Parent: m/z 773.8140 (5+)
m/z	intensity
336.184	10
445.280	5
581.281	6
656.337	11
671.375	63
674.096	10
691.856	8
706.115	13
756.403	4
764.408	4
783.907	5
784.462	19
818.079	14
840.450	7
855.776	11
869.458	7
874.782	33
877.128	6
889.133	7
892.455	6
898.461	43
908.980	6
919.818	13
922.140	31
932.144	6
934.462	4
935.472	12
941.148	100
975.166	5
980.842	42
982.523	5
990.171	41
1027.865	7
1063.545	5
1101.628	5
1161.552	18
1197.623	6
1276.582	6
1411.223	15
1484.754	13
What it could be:
1) KPENFAKYQAFELIHARW(+3.99)AM(+15.99)LGAAGFIIPEALNK (less likely, 30%)
Assignments:
336.184	10	none
445.280	5	y4
581.281	6	none
656.337	11	none
671.375	63	y6
674.096	10	none
691.856	8	none
706.115	13	none
756.403	4	none
764.408	4	none
783.907	5	b13++
784.462	19	y7
818.079	14	b20+++
840.450	7	b14++
855.776	11	b21+++
869.458	7	none
874.782	33	b22+++
877.128	6	none
889.133	7	none
892.455	6	none
898.461	43	b23+++
908.980	6	b15++
919.818	13	none
922.140	31	b24+++
932.144	6	none
934.462	4	none
935.472	12	none
941.148	100	b25+++
975.166	5	none
980.842	42	none
982.523	5	none
990.171	41	b26+++
1027.865	7	b27+++
1063.545	5	none
1101.628	5	y10
1161.552	18	none
1197.623	6	none
1276.582	6	none
1411.223	15	b25++
1484.754	13	b26++

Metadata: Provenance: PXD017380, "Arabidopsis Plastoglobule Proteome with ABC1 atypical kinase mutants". The sample was prepared from Arabidopsis thaliana. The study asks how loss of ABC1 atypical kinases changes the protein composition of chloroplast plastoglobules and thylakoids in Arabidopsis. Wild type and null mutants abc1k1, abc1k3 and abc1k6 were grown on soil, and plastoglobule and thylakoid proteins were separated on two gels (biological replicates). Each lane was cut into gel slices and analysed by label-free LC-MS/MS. Sample details: strain: Col-0; time: 2.5 weeks growth; medium: soil, 16 hour photoperiod. Cleavage enzyme: trypsin. Analysis was carried out on Q Exactive.